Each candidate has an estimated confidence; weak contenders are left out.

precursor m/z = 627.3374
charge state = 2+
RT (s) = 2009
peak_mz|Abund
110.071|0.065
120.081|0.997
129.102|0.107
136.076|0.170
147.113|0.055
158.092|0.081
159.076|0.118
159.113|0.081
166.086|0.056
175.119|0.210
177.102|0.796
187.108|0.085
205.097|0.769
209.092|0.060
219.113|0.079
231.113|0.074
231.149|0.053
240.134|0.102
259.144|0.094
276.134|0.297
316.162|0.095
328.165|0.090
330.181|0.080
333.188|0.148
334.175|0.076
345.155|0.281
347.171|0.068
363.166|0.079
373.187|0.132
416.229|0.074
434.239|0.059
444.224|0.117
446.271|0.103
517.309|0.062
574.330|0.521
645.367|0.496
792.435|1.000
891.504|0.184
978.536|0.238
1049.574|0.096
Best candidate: GFASVFAGAIGTR (0.99)
PTMs: none; Calculated mass: 1252.6564 Da; Mass error: +3.0 ppm; Explained intensity: 85%; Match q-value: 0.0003; Precursor neutral mass: 1252.660 Da; Residues the ladder does not order: G1-F2, G11-T12
Fragment ions: 120.081 is imm F, 158.092 is y_1-NH3+, 159.076 is internal-AS, 159.113 is internal-SV-CO, 175.119 is y_1+, 177.102 is a_2+, 187.108 is internal-SV, 205.097 is b_2+, 219.113 is internal-FA, 276.134 is b_3+, 316.162 is y_3-NH3+, 333.188 is y_3+, 334.175 is internal-SVF, 345.155 is b_4-H2O+, 347.171 is internal-FAGA, 363.166 is b_4+, 444.224 is b_5-H2O+, 446.271 is y_4+, 517.309 is y_5+, 574.330 is y_6+, 645.367 is y_7+, 792.435 is y_8+, 891.504 is y_9+, 978.536 is y_10+, 1049.574 is y_11+

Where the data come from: Cleaved with trypsin. Run on Q Exactive, fragmented with HCD.